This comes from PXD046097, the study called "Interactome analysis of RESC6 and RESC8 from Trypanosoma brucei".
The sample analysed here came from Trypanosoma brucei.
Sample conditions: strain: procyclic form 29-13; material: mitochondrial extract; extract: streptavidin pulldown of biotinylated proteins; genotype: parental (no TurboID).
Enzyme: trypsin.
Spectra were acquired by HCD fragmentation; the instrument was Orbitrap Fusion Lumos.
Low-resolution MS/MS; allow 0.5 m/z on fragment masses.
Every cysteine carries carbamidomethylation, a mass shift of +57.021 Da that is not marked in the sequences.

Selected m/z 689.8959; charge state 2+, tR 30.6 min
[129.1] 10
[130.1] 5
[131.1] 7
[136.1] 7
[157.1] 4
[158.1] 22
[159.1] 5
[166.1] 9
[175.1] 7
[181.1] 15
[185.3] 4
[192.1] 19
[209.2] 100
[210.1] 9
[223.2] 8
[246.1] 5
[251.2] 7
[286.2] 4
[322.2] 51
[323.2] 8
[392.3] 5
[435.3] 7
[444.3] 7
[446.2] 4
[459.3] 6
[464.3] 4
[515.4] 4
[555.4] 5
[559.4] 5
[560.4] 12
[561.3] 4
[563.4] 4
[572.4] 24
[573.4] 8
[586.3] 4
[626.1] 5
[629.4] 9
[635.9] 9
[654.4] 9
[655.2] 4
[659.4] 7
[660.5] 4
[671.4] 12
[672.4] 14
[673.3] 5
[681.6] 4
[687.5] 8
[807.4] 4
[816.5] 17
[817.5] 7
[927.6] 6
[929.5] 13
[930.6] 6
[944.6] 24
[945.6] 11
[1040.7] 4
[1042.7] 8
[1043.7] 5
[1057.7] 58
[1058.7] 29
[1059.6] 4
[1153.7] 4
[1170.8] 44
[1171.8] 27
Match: AHILQEDIGVRK (firm)
Molecular formula: C60H103N19O18
Calculated monoisotopic mass: 1377.7728 Da
Precursor mass error: +3.2 ppm
Intensity explained: 65%
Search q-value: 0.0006
Organism: Trypanosoma brucei
Measured neutral mass: 1377.777 Da
Order not shown by the fragments: G9-K12
Assigned peaks: y(1)-H2O = 129.1 | a(2) = 181.1 | b(2)-NH3 = 192.1 | b(2) = 209.2 | y(2)-NH3 = 286.2 | b(3) = 322.2 | b(4) = 435.3 | y(4) = 459.3 | y(5)-NH3 = 555.4 | b(5) = 563.4 | y(5) = 572.4 | y(5) M+1 = 573.4 | y(11)(2+) = 654.4 | y(6) = 687.5 | b(7) = 807.4 | y(7) = 816.5 | y(7) M+1 = 817.5 | y(8)-NH3 = 927.6 | y(8) = 944.6 | y(8) M+1 = 945.6 | y(9)-NH3 = 1040.7 | y(9) = 1057.7 | y(9) M+1 = 1058.7 | y(10)-NH3 = 1153.7 | y(10) = 1170.8 | y(10) M+1 = 1171.8